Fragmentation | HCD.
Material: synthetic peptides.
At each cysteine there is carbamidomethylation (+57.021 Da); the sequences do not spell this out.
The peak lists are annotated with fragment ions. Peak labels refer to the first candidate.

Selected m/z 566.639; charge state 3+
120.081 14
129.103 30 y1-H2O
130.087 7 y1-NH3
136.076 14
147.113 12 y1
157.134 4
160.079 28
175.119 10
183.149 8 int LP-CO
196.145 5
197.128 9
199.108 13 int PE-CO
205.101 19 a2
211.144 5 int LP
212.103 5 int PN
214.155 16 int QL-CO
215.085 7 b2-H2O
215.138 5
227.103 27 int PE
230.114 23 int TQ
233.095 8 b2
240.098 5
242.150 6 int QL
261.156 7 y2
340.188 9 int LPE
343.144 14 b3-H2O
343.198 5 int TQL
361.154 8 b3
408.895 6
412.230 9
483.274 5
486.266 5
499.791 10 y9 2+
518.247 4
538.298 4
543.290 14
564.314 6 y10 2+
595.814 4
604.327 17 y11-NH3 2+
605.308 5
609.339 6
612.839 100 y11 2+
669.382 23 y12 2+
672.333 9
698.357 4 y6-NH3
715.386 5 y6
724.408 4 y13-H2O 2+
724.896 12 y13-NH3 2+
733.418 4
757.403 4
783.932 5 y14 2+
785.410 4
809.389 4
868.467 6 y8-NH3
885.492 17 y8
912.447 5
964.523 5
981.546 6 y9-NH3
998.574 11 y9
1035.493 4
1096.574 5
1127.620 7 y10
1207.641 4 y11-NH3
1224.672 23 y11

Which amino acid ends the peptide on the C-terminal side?
That is lysine (K).

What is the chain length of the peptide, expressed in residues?
A total of 15 residues.

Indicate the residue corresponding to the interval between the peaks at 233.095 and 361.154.
The gap amounts to 128.059; the matching residue is glutamine (Q) at residue mass 128.059.

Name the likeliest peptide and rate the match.
MTQLPELGLRSPNNK
Estimated confidence: 99%